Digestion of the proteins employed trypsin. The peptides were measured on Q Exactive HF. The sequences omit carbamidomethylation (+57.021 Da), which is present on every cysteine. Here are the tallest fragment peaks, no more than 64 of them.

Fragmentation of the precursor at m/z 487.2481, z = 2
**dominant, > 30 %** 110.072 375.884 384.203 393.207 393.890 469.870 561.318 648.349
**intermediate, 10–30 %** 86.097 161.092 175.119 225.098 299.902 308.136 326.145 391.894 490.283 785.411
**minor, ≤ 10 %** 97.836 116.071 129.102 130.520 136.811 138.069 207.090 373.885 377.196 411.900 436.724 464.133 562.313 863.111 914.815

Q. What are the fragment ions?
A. 175.119 [y1 +R], 377.196 [y3 +MA], 490.283 [y4 +I], 561.318 [y5 +A], 648.349 [y6 +S], 785.411 [y7 +H], 393.207 [y7++], 436.724 [y8++ +S], 326.145 [b3 +TSH], 207.090 [b4++ +S], 384.203 [y7-H2O++], 308.136 [b3-H2O], 161.092 [a2], 225.098 [SH internal], 86.097 [imm. L/I], 110.072 [imm. H]

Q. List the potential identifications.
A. TSHSAIMAR
Confidence: very strong
Alternative assignments: n/a

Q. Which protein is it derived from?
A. Phosphoenolpyruvate-protein phosphotransferase (BATR1942_04720, A0ABM5LVL8), residues 187 to 195.

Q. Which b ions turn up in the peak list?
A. b3 and b4.

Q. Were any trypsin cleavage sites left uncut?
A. No missed cleavages.

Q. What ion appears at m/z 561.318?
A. You are looking at y5 at m/z 561.318, which corresponds to the last 5 residues (AIMAR), charge 1+.